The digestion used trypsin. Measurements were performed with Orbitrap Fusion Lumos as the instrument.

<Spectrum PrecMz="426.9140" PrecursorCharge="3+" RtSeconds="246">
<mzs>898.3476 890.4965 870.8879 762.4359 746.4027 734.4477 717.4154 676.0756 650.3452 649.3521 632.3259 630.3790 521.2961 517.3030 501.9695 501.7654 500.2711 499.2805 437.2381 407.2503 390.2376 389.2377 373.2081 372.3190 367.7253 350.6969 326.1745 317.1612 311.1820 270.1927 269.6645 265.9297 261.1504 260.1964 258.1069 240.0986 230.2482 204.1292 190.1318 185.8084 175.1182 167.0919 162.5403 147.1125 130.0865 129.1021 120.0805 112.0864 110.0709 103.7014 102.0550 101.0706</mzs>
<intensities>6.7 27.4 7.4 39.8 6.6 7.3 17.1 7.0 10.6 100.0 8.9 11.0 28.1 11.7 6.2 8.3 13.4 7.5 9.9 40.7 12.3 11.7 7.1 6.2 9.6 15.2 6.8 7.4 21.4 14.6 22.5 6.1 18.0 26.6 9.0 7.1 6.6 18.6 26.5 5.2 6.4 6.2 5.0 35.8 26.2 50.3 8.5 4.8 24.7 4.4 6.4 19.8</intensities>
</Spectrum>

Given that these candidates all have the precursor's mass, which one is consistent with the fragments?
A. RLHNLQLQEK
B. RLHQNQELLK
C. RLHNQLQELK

RLHNQLQELK (C).

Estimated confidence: 99%
Labelled peaks: 147.1125 = y1 | 260.1964 = y2 | 389.2377 = y3 | 517.3030 = y4 | 630.3790 = y5 | 270.1927 = b2 | 407.2503 = b3 | 204.1292 = b3++ | 521.2961 = b4 | 261.1504 = b4++ | 649.3521 = b5 | 762.4359 = b6 | 890.4965 = b7 | 129.1021 = y1-H2O | 130.0865 = y1-NH3 | 500.2711 = y4-NH3 | 632.3259 = b5-NH3 | 373.2081 = b6-NH3++ | 437.2381 = b7-NH3++ | 240.0986 = int. QE-H2O | 258.1069 = int. QE | 101.0706 = Imm-Q | 102.0550 = Imm-E | 110.0709 = Imm-H | 112.0864 = Imm-R-NH3